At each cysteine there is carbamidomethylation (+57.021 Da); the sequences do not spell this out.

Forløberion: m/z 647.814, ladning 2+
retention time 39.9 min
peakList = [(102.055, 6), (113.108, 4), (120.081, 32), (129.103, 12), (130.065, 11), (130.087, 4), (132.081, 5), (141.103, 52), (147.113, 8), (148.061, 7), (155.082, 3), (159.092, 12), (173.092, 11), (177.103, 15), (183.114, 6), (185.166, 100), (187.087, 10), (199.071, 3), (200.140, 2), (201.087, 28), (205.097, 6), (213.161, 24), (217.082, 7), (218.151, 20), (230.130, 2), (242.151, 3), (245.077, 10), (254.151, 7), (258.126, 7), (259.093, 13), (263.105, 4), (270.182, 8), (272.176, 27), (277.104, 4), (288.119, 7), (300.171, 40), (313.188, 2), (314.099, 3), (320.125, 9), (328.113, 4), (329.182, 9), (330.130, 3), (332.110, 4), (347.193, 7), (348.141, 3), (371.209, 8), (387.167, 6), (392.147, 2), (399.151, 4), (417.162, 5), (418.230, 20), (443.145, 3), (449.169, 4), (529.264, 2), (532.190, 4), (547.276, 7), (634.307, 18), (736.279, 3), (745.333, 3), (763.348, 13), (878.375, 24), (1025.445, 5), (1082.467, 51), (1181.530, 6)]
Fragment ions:
Imm-E: 102.055
Imm-F: 120.081
y1-H2O: 129.103
y1-NH3: 130.087
y1: 147.113
internal-EA-CO: 173.092
internal-GF-CO: 177.103
a2: 185.166
internal-ES-H2O: 199.071
y2-H2O: 200.140
internal-EA: 201.087
internal-GF: 205.097
b2: 213.161
internal-ES: 217.082
y2: 218.151
internal-DE: 245.077
internal-FD: 263.105
b3: 270.182
internal-SEA: 288.119
internal-DES-H2O: 314.099
internal-GFD: 320.125
y3-H2O: 329.182
internal-EAE: 330.130
internal-DES: 332.110
y3: 347.193
internal-FDE: 392.147
internal-ESEA: 417.162
y4: 418.230
internal-GFDE: 449.169
y5-H2O: 529.264
y5: 547.276
y6: 634.307
y7-H2O: 745.333
y7: 763.348
y8: 878.375
y9: 1025.445
y10: 1082.467
y11: 1181.530
ID: IVGFDESEAEAK
Conf.: firm, 99%
Molecular formula: C56H87N13O22
Theoretical neutral mass: 1293.6089 Da
Share of listed intensity explained: 67%
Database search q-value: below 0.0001
Residues whose order the peaks leave open: none

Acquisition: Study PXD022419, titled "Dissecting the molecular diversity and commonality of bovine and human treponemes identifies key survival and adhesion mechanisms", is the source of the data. Sample conditions: material: cell pellet. The protease used was trypsin. Spectra were acquired on Q Exactive.